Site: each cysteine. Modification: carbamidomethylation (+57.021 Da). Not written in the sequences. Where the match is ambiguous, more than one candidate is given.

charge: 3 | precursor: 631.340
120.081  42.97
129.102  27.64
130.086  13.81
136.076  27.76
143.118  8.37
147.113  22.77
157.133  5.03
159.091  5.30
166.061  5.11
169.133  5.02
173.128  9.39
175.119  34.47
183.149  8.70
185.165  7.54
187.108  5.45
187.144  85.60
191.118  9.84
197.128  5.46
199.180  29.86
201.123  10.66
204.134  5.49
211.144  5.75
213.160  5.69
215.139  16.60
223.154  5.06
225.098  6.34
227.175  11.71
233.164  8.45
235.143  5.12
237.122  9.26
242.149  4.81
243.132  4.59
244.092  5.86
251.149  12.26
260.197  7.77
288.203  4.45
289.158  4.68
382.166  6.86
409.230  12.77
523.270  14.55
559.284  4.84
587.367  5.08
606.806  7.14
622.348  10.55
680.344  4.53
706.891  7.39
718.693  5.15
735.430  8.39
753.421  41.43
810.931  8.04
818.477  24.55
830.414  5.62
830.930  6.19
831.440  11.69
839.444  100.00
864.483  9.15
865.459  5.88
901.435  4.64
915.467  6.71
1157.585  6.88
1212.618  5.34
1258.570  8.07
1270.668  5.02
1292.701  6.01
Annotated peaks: 120.08 = F immonium | 175.12 = y1+ | 185.17 = internal-LV-CO | 187.14 = a2+ | 197.13 = b2-H2O+ | 213.16 = internal-LV | 215.14 = b2+ | 243.13 = internal-IE | 409.23 = y3+ | 523.27 = y4+ | 622.35 = y5+ | 680.34 = b7-NH3+ | 735.43 = y6+ | 753.42 = y13++ | 810.93 = y14++ | 830.93 = y15-NH3++ | 839.44 = y15++ | 864.48 = y7+ | 915.47 = b9+ | 1157.59 = b11+ | 1270.67 = b12+ | 1292.70 = y11+
Interpretation: TLGN[+0.9840]GRPFAIELVNPHR - 99%
Mods: deamidation on N4
Bonds covered: 11 of 16
Precursor neutral mass: 1890.998 Da

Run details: The sample was obtained from Homo sapiens. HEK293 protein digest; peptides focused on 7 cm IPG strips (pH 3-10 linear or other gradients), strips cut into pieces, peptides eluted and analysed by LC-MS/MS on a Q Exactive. Conditions of this sample: run type: fraction series; strain: HEK293; material: cells; dose: 250 µg peptide; fraction: 06. Digestion protease: trypsin. The fragmentation method was HCD.